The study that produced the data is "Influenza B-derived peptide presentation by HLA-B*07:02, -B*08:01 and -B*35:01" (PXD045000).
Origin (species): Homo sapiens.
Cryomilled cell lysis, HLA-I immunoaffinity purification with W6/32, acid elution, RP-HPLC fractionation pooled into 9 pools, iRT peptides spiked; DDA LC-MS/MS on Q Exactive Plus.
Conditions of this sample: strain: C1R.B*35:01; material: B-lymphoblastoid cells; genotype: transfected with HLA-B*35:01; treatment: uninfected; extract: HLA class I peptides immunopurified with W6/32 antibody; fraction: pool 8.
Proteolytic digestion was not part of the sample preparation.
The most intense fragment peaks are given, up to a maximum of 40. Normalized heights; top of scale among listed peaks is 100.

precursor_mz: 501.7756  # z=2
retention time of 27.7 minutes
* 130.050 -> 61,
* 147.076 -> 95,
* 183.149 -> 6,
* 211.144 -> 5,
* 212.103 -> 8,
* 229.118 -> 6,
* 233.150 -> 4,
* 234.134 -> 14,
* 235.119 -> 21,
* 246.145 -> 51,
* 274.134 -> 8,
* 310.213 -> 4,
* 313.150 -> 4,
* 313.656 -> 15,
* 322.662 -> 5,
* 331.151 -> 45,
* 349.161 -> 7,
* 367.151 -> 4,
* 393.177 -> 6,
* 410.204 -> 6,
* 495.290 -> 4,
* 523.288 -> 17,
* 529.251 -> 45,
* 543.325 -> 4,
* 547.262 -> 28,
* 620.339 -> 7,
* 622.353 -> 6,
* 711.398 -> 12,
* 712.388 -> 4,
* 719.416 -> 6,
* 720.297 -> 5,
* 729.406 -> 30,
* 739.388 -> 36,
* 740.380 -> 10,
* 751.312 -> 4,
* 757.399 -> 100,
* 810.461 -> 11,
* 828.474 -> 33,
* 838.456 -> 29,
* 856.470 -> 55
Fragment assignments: 147.076 = y(1) +Q; 246.145 = y(2) +V; 235.119 = b(2) +HP; 349.161 = b(3) +N; 547.262 = b(5) +PT; 274.134 = b(5)²⁺; 322.662 = b(6)²⁺ +P; 757.399 = b(7) +I; 856.470 = b(8) +V; 130.050 = y(1)-NH3; 229.118 = y(2)-NH3; 331.151 = b(3)-H2O; 529.251 = b(5)-H2O; 313.656 = b(6)-H2O²⁺; 739.388 = b(7)-H2O; 838.456 = b(8)-H2O; 729.406 = a(7); 828.474 = a(8); 183.149 = internal PI-CO; 211.144 = internal PI; 212.103 = internal PN; 310.213 = internal PIV; 313.150 = internal NPT; 410.204 = internal PNPT; 620.339 = internal PNPTPI
Possible peptides:
1) HPNPTPIVQ (secure)
Modified residues: none
Elemental formula: C45H71N13O13
Error: +7.2 ppm
Backbone bonds with an ion: 6 of 8
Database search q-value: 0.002